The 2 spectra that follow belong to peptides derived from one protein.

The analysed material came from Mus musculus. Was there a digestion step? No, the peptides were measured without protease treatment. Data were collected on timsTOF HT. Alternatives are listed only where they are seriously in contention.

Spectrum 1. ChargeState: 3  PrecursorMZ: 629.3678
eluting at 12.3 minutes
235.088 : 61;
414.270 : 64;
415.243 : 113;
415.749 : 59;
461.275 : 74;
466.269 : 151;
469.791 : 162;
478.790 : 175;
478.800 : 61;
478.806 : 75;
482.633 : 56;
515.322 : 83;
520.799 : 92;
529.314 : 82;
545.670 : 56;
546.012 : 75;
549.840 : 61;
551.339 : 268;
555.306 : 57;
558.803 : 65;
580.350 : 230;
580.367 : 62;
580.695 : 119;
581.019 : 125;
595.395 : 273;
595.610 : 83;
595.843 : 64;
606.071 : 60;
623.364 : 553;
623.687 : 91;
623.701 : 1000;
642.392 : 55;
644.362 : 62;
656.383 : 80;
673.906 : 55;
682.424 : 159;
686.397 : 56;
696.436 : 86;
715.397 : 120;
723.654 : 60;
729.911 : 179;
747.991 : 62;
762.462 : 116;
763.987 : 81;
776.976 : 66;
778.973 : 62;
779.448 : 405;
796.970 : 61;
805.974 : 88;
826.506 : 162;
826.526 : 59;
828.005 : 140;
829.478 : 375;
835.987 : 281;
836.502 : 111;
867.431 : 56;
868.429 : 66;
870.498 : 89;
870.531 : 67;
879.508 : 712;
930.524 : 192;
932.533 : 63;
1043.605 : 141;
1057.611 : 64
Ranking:
- KSLVSEAKLTPKKAAVSE: 0.99
Peak annotations: y2 (235.088), y8 (829.478), y8 2+ (415.243), y9 (930.524), y10 (1043.605), y13 2+ (686.397), y14 2+ (729.911), y15 2+ (779.448), y16 2+ (835.987), y17 2+ (879.508), b5 (515.322), b6 (644.362), b7 (715.397), b9 2+ (478.790), b10 (1057.611), b10 2+ (529.314), b15 2+ (776.976), b16 2+ (826.506), y17-H2O 2+ (870.498), b9-H2O 2+ (469.791), b10-NH3 2+ (520.799), prec-H2O 3+ (623.364), prec-NH3 3+ (623.701), AKLT internal (414.270), PKKAAV internal (595.395)

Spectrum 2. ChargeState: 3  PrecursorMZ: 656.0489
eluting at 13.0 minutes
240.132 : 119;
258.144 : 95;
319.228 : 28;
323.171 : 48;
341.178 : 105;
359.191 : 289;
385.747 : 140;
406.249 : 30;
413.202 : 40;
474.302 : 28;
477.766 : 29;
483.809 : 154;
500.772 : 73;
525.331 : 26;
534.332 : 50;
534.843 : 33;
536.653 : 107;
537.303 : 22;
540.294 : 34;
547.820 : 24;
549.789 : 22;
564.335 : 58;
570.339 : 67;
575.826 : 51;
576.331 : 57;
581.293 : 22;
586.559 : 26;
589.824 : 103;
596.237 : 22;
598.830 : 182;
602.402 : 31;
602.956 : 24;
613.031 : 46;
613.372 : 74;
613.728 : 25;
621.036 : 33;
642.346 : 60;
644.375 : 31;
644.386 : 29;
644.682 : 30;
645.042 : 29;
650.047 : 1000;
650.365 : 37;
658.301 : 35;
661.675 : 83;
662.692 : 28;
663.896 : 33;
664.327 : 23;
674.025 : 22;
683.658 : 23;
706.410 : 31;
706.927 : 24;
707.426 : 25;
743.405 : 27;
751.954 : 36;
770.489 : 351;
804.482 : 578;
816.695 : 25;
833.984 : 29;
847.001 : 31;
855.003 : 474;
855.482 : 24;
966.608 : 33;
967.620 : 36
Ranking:
- EKTPVSEKTPVPAKRLVS: 0.99
Peak annotations: y4 (474.302), y5 (602.402), y7 (770.489), y7 2+ (385.747), y9 (966.608), y9 2+ (483.809), y10 2+ (534.332), y13 2+ (706.410), y15 2+ (804.482), y15 3+ (536.653), y16 2+ (855.003), y16 3+ (570.339), y17 3+ (613.031), b2 (258.144), b3 (359.191), b6 (642.346), b9 2+ (500.772), b11 2+ (598.830), y10-H2O 2+ (525.331), b2-H2O (240.132), b3-H2O (341.178), b5-H2O (537.303), b10-H2O 2+ (540.294), b11-H2O 2+ (589.824), prec-H2O 3+ (650.047), prec-NH3 3+ (650.365), PVSE internal (413.202)

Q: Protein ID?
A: Ladinin-1 (Lad1, P57016).

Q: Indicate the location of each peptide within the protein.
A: EKTPVSEKTPVPAKRLVS (185-202), KSLVSEAKLTPKKAAVSE (287-304).

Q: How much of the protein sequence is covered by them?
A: Residue count: 36 covered of 528 total (7%).